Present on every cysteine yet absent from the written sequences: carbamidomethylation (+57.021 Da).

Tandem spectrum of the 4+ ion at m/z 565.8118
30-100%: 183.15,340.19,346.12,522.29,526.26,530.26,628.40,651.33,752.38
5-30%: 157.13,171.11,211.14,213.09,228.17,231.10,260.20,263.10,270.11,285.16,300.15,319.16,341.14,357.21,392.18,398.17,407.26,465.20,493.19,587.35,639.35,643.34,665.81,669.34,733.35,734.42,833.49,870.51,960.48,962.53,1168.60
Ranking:
1. KVPLEW[Trp->Kynurenin]IKPDGAGLTEDFIK, probability 35%
Measured neutral mass: 2259.218 Da
Ion assignments:
211.14 b2-NH3
228.17 b2
260.20 y2
270.11 PDG internal
340.19 PLE internal
341.14 PDGA internal
346.12 TED internal
398.17 PDGAG internal
407.26 y3
493.19 TEDF internal
522.29 y4
530.26 PLEW[Trp->Kynurenin] internal
643.34 PLEW[Trp->Kynurenin]I internal
651.33 y5
752.38 y6
870.51 b7

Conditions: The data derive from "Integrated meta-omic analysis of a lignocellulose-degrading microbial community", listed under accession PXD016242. Conditions of this sample: organism: SEM1b microbial consortium (Ruminiclostridium thermocellum, Coprothermobacter proteolyticus, Methanothermobacter thermautotrophicus and others); material: cells from culture; medium: spruce cellulose medium; time: 18 h. Peptides were produced with trypsin as the protease. The peptide ions were fragmented by HCD; the mass spectrometer was Q Exactive.